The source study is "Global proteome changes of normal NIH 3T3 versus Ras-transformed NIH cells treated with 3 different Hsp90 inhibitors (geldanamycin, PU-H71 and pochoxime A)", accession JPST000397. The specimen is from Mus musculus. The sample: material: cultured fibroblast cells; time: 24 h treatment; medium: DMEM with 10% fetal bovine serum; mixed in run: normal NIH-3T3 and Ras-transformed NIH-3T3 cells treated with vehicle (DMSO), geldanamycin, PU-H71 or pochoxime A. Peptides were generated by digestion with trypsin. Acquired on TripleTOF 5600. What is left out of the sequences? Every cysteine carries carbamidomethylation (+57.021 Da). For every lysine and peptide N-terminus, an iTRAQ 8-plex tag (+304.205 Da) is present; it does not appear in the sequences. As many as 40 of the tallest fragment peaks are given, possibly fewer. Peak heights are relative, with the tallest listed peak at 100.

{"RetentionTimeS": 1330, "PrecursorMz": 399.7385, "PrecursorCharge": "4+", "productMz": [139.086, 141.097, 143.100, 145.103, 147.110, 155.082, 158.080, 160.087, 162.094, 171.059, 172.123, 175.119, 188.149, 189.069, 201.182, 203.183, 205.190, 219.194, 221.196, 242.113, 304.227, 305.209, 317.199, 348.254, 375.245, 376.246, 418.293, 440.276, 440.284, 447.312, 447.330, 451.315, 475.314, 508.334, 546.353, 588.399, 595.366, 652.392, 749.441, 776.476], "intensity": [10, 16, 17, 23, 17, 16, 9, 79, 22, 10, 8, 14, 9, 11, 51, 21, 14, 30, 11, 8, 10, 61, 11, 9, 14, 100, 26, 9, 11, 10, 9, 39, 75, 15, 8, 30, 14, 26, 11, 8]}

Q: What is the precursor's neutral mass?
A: Take the m/z, subtract 1.00728, multiply what remains by 4, and you get 1594.925 Da.

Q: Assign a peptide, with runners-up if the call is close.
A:
#1 AVIMGAPGSGK | 99%

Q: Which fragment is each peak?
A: 451.315 y1 | 508.334 y2 | 595.366 y3 | 652.392 y4 | 749.441 y5 | 376.246 b1 | 475.314 b2 | 588.399 b3 | 348.254 a1 | 447.312 a2 | 242.113 internal PGS | 305.209 whole tag

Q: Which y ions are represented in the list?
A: y1, y2, y3, y4 and y5.

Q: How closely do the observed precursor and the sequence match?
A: Taking 399.7404 as the calculated m/z, the error equals -4.8 ppm.